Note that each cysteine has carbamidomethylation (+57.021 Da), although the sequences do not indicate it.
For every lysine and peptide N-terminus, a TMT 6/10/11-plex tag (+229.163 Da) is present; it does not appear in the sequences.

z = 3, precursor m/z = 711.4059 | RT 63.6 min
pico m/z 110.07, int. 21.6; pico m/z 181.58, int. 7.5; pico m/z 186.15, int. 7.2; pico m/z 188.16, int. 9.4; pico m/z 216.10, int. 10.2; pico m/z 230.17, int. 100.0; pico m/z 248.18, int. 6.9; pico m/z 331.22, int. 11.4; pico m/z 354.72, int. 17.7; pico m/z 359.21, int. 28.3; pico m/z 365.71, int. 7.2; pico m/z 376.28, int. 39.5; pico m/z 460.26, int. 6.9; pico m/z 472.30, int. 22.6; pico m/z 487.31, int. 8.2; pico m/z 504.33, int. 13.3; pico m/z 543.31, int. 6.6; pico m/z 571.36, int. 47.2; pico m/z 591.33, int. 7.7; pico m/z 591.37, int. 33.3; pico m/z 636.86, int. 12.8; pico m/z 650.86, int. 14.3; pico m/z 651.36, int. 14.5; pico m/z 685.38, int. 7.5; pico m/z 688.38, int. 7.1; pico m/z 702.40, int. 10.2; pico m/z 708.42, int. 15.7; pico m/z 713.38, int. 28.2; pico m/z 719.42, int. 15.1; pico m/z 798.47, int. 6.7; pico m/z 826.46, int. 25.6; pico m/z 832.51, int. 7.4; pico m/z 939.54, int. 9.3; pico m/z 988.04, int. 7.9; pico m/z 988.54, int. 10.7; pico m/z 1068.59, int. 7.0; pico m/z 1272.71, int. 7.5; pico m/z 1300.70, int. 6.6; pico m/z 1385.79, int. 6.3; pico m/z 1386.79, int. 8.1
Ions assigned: [(216.10, "internal TN"), (230.17, "intact tag"), (331.22, "a1+"), (359.21, "b1+"), (365.71, "b4++"), (376.28, "y1+"), (460.26, "b2+"), (487.31, "y2-NH3+"), (504.33, "y2+"), (543.31, "b7++"), (591.37, "y3+"), (636.86, "y9-NH3++"), (650.86, "b9++"), (651.36, "b9++ isotope"), (702.40, "y4-NH3+"), (713.38, "b4-NH3+"), (719.42, "y4+"), (826.46, "b5-NH3+"), (832.51, "y5+"), (939.54, "b6-NH3+"), (1068.59, "b7-NH3+"), (1272.71, "y9-NH3+"), (1300.70, "b9+"), (1385.79, "y10-NH3+"), (1386.79, "y10-NH3+ isotope")]
Assignment: ETNRLLESQLQSQK 0.99
Calculated mass: 2131.2003 Da; Intensity explained: 68%; Backbone bonds with an ion: 9 of 13; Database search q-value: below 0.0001; Precursor neutral mass: 2131.196 Da

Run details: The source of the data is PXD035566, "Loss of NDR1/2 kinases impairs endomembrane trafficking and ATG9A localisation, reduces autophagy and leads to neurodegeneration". Sample organism: Mus musculus. The protein sample was treated with trypsin for digestion. Instrument: Orbitrap Eclipse, HCD.